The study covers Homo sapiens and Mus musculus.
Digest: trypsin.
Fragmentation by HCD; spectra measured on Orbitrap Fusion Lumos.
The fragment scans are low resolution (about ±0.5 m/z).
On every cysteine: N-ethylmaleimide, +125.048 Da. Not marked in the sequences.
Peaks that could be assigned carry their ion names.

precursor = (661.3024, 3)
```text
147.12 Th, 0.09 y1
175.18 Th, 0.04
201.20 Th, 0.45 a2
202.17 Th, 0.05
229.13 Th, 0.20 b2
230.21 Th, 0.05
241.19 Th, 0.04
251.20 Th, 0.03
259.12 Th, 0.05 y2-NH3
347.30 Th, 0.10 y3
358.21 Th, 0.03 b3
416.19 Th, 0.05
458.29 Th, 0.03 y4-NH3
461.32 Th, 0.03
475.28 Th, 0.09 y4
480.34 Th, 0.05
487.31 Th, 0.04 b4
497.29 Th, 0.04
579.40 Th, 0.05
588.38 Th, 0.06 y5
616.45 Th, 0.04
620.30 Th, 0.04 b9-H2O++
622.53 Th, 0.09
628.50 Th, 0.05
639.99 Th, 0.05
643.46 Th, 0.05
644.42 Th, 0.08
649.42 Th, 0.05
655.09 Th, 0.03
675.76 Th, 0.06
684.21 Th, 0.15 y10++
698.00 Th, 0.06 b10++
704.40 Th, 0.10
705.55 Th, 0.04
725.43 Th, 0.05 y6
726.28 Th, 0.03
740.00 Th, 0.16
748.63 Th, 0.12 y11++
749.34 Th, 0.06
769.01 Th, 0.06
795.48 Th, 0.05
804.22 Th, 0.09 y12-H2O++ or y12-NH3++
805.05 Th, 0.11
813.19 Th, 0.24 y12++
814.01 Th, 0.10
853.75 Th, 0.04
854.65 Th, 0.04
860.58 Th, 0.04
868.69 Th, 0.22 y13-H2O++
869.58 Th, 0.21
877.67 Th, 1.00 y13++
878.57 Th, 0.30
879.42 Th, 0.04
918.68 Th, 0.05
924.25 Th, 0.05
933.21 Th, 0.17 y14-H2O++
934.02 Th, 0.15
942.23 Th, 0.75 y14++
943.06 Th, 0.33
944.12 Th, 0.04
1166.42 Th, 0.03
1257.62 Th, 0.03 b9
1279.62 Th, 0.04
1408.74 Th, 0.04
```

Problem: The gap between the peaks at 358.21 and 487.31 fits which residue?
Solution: Gap of 129.10 observed, consistent with residue mass 129.04 for glutamate (E).

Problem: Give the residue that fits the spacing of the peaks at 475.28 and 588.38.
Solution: That is a gap of 113.10, so it matches leucine or isoleucine (L/I) (residue mass 113.08).

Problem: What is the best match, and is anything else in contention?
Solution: VEEEEERCQHLQAEK (99%)

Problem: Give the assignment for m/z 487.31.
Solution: m/z 487.31 is identified as b4, representing the first 4 residues (VEEE), charge 1+.